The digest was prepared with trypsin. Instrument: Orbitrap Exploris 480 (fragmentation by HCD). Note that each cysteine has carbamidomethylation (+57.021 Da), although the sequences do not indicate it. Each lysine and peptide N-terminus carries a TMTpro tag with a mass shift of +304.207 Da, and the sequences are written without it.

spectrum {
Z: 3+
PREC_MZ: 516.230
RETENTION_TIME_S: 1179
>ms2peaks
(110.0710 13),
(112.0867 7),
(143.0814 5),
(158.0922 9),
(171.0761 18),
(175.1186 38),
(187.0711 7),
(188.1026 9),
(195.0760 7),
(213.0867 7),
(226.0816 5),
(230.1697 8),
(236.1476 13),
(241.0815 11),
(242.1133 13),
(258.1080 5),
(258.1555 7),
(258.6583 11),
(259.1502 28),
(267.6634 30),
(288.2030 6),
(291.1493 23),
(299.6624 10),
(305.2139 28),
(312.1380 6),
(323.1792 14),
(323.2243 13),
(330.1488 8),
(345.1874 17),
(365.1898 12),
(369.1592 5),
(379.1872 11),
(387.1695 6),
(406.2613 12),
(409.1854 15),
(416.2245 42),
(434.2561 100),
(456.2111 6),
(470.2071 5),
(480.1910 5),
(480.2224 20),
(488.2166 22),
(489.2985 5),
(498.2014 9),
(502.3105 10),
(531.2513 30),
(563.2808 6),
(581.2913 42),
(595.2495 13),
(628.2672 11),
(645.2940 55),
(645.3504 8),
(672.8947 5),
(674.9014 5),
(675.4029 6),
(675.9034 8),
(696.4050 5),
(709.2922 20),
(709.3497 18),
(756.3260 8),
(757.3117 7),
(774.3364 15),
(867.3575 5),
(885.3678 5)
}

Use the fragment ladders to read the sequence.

Given a precursor m/z of 516.230 and a charge of 3+, the neutral mass equals 1545.668 Da.

The y series goes from the C-terminus, and its starting value is water plus a proton (19.018):
y1 175.1186: +156.1008 = R
y3 409.1854: +234.0668 = a mass that would fit M(+15.99) + S
y4 480.2224: +71.0370 = A
y5 595.2495: +115.0271 = D
y6 709.2922: +114.0427 = N
From the last y ion to the intact peptide (MH+): 837.38 = a gap, left open

Starting from a proton (1.007), the b series reads from the N-terminus:
b1 434.2561: +433.2488 = E with the terminal +304.21
b2 581.2913: +147.0352 = M(+15.99)
b3 709.3497: +128.0584 = Q

The complement of y 709.2922 lies 129.04 from b 709.3497: E

Combined: EM(ox)QENDA[234.0668 Da]R. These steps give only the mass of each gap.

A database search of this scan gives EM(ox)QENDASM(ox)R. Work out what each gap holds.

The gap of 234.0668 is SM(ox), calculated 234.067.
The peptide's calculated mass is 1545.672 Da.

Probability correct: 0.99
Labelled peaks: 112.0867 is imm. R-NH3 | 158.0922 is y1-NH3 | 175.1186 is y1 | 258.1555 is y2-CH4SO | 305.2139 is intact tag | 345.1874 is y3-CH4SO | 406.2613 is a1 | 409.1854 is y3 | 416.2245 is y4-CH4SO | 434.2561 is b1 | 480.2224 is y4 | 531.2513 is y5-CH4SO | 563.2808 is b2-H2O | 581.2913 is b2 | 595.2495 is y5 | 645.2940 is y6-CH4SO | 645.3504 is b3-CH4SO | 709.2922 is y6 | 709.3497 is b3 | 774.3364 is y7-CH4SO